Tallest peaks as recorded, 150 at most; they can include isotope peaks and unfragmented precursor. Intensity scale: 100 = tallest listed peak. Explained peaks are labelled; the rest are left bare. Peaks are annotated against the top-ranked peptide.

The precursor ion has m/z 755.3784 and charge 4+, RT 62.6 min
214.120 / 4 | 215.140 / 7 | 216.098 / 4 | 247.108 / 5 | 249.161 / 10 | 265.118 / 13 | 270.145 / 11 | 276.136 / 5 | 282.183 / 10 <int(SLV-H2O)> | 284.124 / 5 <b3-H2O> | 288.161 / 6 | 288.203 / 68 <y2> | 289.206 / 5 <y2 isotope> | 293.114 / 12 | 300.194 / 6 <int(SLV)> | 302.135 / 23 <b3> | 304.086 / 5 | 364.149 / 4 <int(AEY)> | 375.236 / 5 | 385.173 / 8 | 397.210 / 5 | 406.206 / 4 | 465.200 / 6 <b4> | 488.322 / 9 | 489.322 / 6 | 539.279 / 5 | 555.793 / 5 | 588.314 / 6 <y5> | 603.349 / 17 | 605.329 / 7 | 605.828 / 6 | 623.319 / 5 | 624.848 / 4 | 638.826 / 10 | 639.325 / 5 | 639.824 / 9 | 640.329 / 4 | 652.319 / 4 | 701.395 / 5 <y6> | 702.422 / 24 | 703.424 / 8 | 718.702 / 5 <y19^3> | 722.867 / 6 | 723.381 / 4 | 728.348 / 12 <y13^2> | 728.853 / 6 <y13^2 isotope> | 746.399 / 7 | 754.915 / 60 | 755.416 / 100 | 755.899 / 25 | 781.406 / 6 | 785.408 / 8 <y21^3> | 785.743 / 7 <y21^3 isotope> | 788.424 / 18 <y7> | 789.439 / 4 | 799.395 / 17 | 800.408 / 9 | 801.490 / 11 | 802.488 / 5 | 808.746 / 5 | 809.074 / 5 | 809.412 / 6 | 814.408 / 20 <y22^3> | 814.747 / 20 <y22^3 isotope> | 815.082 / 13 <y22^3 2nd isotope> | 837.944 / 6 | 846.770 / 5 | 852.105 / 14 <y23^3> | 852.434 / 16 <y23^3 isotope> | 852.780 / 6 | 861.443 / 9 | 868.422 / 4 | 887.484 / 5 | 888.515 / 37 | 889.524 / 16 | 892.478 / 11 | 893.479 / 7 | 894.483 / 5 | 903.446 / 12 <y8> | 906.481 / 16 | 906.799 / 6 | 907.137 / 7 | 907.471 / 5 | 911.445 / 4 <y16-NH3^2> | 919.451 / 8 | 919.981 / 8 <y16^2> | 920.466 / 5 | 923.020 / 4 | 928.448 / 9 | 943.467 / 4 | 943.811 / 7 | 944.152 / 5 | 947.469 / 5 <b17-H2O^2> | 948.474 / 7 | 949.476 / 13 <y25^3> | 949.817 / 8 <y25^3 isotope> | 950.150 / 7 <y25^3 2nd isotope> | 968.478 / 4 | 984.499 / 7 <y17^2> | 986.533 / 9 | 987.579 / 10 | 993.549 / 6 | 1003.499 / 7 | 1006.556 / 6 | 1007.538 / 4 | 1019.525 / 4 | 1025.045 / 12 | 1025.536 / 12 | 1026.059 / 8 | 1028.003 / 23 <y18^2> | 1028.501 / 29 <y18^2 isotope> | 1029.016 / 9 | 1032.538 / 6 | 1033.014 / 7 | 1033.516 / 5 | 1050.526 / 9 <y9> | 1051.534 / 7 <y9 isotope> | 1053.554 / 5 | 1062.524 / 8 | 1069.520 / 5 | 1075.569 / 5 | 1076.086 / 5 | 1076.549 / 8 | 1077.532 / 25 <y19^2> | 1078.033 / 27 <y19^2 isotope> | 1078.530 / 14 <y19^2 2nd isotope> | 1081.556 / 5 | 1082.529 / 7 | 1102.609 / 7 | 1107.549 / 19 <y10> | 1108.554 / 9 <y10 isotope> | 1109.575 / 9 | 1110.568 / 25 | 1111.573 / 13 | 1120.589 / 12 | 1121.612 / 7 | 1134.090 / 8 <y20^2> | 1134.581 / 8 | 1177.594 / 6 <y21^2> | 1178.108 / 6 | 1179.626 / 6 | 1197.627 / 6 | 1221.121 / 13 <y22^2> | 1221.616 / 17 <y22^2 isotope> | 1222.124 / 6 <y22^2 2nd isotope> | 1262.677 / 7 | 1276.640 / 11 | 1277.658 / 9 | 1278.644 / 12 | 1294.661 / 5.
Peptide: TAEYLSSLVSENRIPNHGFDSINADLR
Confidence: very high, 99%
Modifications: none; Elemental formula: C130H204N38O45; Precursor mass error: +0.1 ppm; Matched intensity: 36%; Bonds covered: 18 of 26; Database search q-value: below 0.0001
Looks chimeric with: LTGM[+15.9949]AFRVPTADVSVVDLTVR (3+), giving 215.140 [b2] | 375.236 [y3] | 488.322 [y4] | 603.349 [y5] | 801.490 [y7] | 888.515 [y8] | 892.478 [b8] | 987.579 [y9] | 1102.609 [y10] | 1276.640 [b12]

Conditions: Species sampled: Maribacter sp. MAR_2009_72. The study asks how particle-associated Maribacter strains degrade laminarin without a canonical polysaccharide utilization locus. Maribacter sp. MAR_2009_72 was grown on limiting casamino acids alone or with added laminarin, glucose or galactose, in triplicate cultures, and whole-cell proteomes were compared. Sample conditions: strain: MAR_2009_72 (DSM 29384); material: cells; medium: HaHa_100V with 0.3 g/L casamino acids; treatment: galactose; dose: 2 g/L; time: harvest at OD600 0.25. The proteins were cleaved with trypsin. Acquired on Q Exactive HF with HCD.